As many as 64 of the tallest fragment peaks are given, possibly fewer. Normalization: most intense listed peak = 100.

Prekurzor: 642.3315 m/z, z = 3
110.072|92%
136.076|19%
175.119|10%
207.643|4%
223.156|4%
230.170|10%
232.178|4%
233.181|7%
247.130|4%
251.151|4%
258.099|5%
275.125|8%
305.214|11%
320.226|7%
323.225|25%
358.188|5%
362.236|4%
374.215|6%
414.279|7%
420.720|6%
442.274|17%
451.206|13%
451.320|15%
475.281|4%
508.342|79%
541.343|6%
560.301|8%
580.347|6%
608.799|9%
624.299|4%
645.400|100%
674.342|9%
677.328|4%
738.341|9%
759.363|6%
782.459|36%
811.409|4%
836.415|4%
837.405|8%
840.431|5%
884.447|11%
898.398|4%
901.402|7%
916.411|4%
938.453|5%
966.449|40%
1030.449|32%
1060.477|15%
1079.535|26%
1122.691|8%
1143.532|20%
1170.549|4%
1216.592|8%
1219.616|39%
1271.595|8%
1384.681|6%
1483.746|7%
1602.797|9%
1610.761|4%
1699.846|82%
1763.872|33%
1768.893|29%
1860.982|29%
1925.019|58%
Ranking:
  [TMTpro]-GM[Oxidation]DNYEIHHGK[TMTpro], 99%
Monoisotopic mass: 1923.9758 Da
Precursor mass error: -1.6 ppm
Cleavages seen: 9 of 10
Source protein: DnaJ homolog subfamily C member 10 (DNAJC10, A0A9F2MX19)
What each peak is:
110.072|92% (imm H)
136.076|19% (imm Y)
175.119|10% (?)
207.643|4% (?)
223.156|4% (?)
230.170|10% (?)
232.178|4% (?)
233.181|7% (?)
247.130|4% (?)
251.151|4% (?)
258.099|5% (?)
275.125|8% (?)
305.214|11% (intact tag)
320.226|7% (?)
323.225|25% (?)
358.188|5% (?)
362.236|4% (b1)
374.215|6% (?)
414.279|7% (?)
420.720|6% (?)
442.274|17% (?)
451.206|13% (?)
451.320|15% (y1)
475.281|4% (?)
508.342|79% (y2)
541.343|6% (?)
560.301|8% (b3-CH4SO)
580.347|6% (?)
608.799|9% (?)
624.299|4% (b3)
645.400|100% (y3)
674.342|9% (b4-CH4SO)
677.328|4% (?)
738.341|9% (b4)
759.363|6% (?)
782.459|36% (y4)
811.409|4% (?)
836.415|4% (?)
837.405|8% (b5-CH4SO)
840.431|5% (?)
884.447|11% (?)
898.398|4% (?)
901.402|7% (b5)
916.411|4% (?)
938.453|5% (?)
966.449|40% (b6-CH4SO)
1030.449|32% (b6)
1060.477|15% (?)
1079.535|26% (b7-CH4SO)
1122.691|8% (?)
1143.532|20% (b7)
1170.549|4% (?)
1216.592|8% (b8-CH4SO)
1219.616|39% (?)
1271.595|8% (?)
1384.681|6% (?)
1483.746|7% (?)
1602.797|9% (?)
1610.761|4% (?)
1699.846|82% (?)
1763.872|33% (?)
1768.893|29% (?)
1860.982|29% (?)
1925.019|58% (?)

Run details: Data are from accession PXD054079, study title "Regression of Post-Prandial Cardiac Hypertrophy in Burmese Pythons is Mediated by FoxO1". Sampled organism(s): Python bivittatus. Protein cleavage by trypsin. MS/MS acquired on Q Exactive HF-X. These are deconvoluted peaks, so an ion of higher charge, the precursor included, can appear at its 1+ m/z.